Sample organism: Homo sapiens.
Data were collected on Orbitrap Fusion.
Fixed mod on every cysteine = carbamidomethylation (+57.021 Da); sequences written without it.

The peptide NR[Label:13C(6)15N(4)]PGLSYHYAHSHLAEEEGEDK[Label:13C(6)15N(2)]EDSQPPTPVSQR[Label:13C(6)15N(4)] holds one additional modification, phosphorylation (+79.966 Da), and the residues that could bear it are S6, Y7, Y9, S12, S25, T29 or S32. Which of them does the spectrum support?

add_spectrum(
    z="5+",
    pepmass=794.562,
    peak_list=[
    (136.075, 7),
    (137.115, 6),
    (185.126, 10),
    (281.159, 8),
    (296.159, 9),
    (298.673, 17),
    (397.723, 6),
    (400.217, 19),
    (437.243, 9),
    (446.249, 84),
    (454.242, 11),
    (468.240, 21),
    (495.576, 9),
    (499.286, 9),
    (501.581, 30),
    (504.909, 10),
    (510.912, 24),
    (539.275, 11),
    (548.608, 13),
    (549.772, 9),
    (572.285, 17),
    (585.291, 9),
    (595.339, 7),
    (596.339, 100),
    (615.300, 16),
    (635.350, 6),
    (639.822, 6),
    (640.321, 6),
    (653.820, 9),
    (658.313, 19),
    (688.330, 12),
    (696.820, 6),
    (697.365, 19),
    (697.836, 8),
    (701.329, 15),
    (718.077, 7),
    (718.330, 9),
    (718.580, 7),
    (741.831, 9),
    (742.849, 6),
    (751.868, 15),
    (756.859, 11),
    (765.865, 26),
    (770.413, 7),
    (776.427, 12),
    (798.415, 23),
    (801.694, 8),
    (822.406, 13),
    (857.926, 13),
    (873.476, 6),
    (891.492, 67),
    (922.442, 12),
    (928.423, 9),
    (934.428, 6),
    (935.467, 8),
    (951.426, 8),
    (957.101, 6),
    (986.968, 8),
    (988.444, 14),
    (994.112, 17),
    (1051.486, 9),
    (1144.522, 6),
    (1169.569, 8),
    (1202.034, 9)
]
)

Checked against y7^2+ at 397.723, y8^2+ at 446.249 and y8 at 891.492: S25 fits, no fit for T29. Ion evidence (y8^2+ at 446.249, y5 at 596.339 and y8 at 891.492) fits S25, not S32. There is a fit between b13^3+ at 510.912, b17^3+ at 658.313 and b13^2+ at 765.865 and S25, and none between b13^3+ at 510.912, b17^3+ at 658.313 and b13^2+ at 765.865 and S12. The modification is located at S25, i.e. NR[Label:13C(6)15N(4)]PGLSYHYAHSHLAEEEGEDK[Label:13C(6)15N(2)]EDS[Phospho]QPPTPVSQR[Label:13C(6)15N(4)].

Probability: 0.99
Ion assignments:
* 136.075 = Y immonium
* 185.126 = y1
* 281.159 = b2
* 296.159 = y2-NH3
* 298.673 = y5^2+
* 397.723 = y7^2+
* 400.217 = y3
* 437.243 = y8-H2O^2+
* 446.249 = y8^2+
* 468.240 = b8^2+
* 499.286 = y4
* 510.912 = b13^3+
* 548.608 = b14^3+
* 549.772 = b9^2+
* 572.285 = b15^3+
* 585.291 = b10^2+
* 596.339 = y5
* 615.300 = b16^3+
* 635.350 = b6
* 653.820 = b11^2+
* 658.313 = b17^3+
* 688.330 = b12-H2O^2+
* 701.329 = b18^3+
* 756.859 = b13-H2O^2+
* 765.865 = b13^2+
* 770.413 = a7
* 776.427 = y7-H2O
* 798.415 = b7
* 801.694 = b21^3+
* 822.406 = b14^2+
* 857.926 = b15^2+
* 873.476 = y8-H2O
* 891.492 = y8
* 922.442 = b16^2+
* 928.423 = b24^3+
* 935.467 = b8
* 986.968 = b17^2+
* 1051.486 = b18^2+
* 1144.522 = b20^2+
* 1169.569 = b10
* 1202.034 = b21^2+